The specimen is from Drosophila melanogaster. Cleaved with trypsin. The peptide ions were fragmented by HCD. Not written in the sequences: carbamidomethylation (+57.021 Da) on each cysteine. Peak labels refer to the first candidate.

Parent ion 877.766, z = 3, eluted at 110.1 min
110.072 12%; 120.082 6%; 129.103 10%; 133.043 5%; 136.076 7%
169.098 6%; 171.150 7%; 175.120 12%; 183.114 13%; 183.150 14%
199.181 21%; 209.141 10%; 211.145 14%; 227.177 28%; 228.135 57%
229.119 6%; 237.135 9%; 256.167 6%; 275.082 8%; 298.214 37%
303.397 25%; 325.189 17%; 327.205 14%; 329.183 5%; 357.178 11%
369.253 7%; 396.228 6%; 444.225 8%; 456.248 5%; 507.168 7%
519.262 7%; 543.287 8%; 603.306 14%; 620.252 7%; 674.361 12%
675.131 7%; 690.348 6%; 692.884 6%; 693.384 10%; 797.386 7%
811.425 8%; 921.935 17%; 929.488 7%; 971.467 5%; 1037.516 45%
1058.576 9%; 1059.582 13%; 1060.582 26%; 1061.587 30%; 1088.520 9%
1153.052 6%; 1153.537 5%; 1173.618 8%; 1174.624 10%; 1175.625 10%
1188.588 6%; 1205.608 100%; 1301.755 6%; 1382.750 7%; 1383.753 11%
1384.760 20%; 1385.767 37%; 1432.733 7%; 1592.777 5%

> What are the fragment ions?
y1 +R at 175.120 | y6 at 674.361 | y7 +H at 811.425 | y9 +PE at 1037.516 | y9++ at 519.262 | y11 +PA at 1205.608 | y11++ at 603.306 | y14 +GGL at 1432.733 | y15 +C at 1592.777 | y17++ +SY at 921.935 | y18++ +V at 971.467 | y20++ +SF at 1088.520 | y21++ +E at 1153.052 | b3 +GAV at 228.135 | b4 +V at 327.205 | b5 +E at 456.248 | b7 +SF at 690.348 | y11-NH3 at 1188.588 | internal-PA at 169.098 | internal-LP-CO at 183.150 | internal-LP at 211.145 | internal-VE at 229.119 | internal-CGG at 275.082 | internal-GGLP at 325.189 | immonium H at 110.072 | immonium F at 120.082 | immonium C(cam) at 133.043 | immonium Y at 136.076

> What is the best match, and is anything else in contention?
GAVVESFVSYCGGLPAPEHSNNALR
Est. probability: 0.99
Close rivals: nothing close

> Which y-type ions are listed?
y1, y6, y7, y9, y11, y14, y15, y17, y18, y20 and y21.